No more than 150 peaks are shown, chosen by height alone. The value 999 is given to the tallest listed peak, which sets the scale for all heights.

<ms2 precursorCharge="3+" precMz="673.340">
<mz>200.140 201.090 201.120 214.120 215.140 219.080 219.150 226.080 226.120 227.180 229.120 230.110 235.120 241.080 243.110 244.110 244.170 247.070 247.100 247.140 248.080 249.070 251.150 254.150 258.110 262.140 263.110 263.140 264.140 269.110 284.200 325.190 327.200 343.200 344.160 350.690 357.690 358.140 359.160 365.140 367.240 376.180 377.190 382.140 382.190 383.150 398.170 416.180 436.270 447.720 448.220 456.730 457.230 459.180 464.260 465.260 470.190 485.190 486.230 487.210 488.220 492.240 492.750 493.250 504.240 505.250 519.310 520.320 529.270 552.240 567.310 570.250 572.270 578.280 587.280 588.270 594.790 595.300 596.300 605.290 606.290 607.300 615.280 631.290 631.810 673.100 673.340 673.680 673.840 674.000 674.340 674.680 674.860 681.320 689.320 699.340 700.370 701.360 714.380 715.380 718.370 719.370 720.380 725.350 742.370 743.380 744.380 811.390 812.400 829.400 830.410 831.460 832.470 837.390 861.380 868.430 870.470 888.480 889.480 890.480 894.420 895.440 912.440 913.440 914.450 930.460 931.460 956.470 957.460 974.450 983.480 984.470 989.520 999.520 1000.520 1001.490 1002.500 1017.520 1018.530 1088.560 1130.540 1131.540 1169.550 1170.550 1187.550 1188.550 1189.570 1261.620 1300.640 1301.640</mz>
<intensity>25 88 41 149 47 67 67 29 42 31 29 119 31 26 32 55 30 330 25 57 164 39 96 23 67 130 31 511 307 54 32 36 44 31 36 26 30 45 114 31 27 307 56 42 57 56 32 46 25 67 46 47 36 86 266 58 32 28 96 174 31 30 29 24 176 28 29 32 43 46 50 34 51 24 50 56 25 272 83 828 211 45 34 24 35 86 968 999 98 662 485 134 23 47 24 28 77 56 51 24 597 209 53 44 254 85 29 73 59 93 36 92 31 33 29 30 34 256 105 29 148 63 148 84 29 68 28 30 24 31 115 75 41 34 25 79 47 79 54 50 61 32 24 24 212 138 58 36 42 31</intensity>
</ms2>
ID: NVIHMFSTAEGLLTQNDK
Estimated probability: 99%
Mods: none
Chemical formula: C87H140N24O29S
Calculated monoisotopic mass: 2016.9939 Da
Cleavages seen: 15 of 17
Protein: 3-keto-steroid reductase/17-beta-hydroxysteroid dehydrogenase 7 (Hsd17b7, Q62904)
Position in protein: 112-129
Neutral mass: 2016.998 Da
Residues whose order the peaks leave open: N1-V2, D17-K18
Ion assignments: {"214.120": "b2", "215.140": "LT internal", "243.110": "QN internal", "244.110": "y4-NH3(2+)", "251.150": "IH internal", "258.110": "AEG internal", "262.140": "y2", "325.190": "LTQ-H2O internal", "327.200": "b3", "343.200": "LTQ internal", "350.690": "y6-H2O(2+)", "359.160": "y3-NH3", "376.180": "y3", "382.190": "IHM internal", "436.270": "a4", "456.730": "b8-H2O(2+)", "457.230": "b8-H2O(2+) iso1", "459.180": "TQND internal", "464.260": "b4", "465.260": "b4 iso1", "486.230": "y4-H2O", "487.210": "y4-NH3", "492.240": "b9-H2O(2+)", "504.240": "y4", "567.310": "a5", "578.280": "b5-NH3", "587.280": "y5-H2O", "588.270": "y5-NH3", "595.300": "b5", "596.300": "b5 iso1", "605.290": "y5", "606.290": "y5 iso1", "673.340": "precursor(3+)", "673.680": "precursor(3+) iso1", "700.370": "y6-H2O", "701.360": "y6-NH3", "714.380": "a6", "715.380": "a6 iso1", "718.370": "y6", "719.370": "y6 iso1", "720.380": "y6 iso2", "725.350": "b6-NH3", "742.370": "b6", "743.380": "b6 iso1", "744.380": "b6 iso2", "811.390": "b7-H2O", "812.400": "b7-H2O iso1", "829.400": "b7", "830.410": "b7 iso1", "831.460": "y7", "832.470": "y7 iso1", "837.390": "y15-H2O(2+)", "870.470": "y8-H2O", "888.480": "y8", "889.480": "y8 iso1", "890.480": "y8 iso2", "894.420": "y16-NH3(2+)", "912.440": "b8-H2O", "913.440": "b8-H2O iso1", "914.450": "b8-H2O iso2", "930.460": "b8", "931.460": "b8 iso1", "983.480": "b9-H2O", "984.470": "b9-NH3", "999.520": "y9-H2O", "1000.520": "y9-H2O iso1", "1001.490": "b9", "1002.500": "b9 iso1", "1017.520": "y9", "1018.530": "y9 iso1", "1088.560": "y10", "1130.540": "b10", "1131.540": "b10 iso1", "1169.550": "b11-H2O", "1170.550": "b11-H2O iso1", "1187.550": "b11", "1188.550": "b11 iso1", "1300.640": "b12", "1301.640": "b12 iso1"}

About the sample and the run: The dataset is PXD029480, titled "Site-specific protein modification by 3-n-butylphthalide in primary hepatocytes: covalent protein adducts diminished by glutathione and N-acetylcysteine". Derived from Rattus norvegicus. For digestion, trypsin was used. The instrument used was Q Exactive HF-X.